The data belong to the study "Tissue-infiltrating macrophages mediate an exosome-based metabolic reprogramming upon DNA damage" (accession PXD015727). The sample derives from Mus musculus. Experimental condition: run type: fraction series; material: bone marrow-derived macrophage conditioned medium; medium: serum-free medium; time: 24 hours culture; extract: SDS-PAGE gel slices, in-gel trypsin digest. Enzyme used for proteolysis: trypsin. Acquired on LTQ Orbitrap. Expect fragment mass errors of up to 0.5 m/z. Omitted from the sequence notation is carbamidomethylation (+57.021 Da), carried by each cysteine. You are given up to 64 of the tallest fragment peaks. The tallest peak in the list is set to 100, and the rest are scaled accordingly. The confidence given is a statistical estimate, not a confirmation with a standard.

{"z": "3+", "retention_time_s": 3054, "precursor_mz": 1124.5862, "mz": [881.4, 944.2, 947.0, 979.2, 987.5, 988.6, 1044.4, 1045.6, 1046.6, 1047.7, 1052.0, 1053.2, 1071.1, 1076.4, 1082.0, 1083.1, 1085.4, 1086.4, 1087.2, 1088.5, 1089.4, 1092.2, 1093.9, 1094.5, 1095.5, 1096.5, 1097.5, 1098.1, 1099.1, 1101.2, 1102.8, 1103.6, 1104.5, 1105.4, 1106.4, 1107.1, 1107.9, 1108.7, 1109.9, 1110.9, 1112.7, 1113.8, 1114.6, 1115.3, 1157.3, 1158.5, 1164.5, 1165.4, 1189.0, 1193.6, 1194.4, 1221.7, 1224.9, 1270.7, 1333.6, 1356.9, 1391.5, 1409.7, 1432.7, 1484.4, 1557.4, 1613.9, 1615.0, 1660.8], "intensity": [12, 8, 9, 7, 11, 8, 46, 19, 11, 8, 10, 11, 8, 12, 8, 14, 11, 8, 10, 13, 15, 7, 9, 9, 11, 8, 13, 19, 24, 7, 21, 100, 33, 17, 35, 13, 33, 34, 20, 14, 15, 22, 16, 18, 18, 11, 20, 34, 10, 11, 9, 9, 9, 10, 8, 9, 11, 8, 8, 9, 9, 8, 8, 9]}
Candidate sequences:
  APSRPPTGDDGGGGGKEETPTEGGALSLKPGLPIR 0.90
Modifications: none | Molecular formula: C143H235N43O51 | Explained intensity: 14% | Cleavages seen: 7 of 34 | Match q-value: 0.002 | From protein: Lipopolysaccharide-responsive and beige-like anchor protein (Lrba, Q9ESE1) | Observed mass: 3370.737 Da
Marked peaks:
| m/z | ion |
|---|---|
| 1164.5 | y11 |
| 1221.7 | y12 |
| 1432.7 | y30^2 |
| 1101.2 | y34^3 |
| 1108.7 | b12 |
| 1165.4 | b13 |
| 1409.7 | b30^2 |
| 1109.9 | b12 M+1 |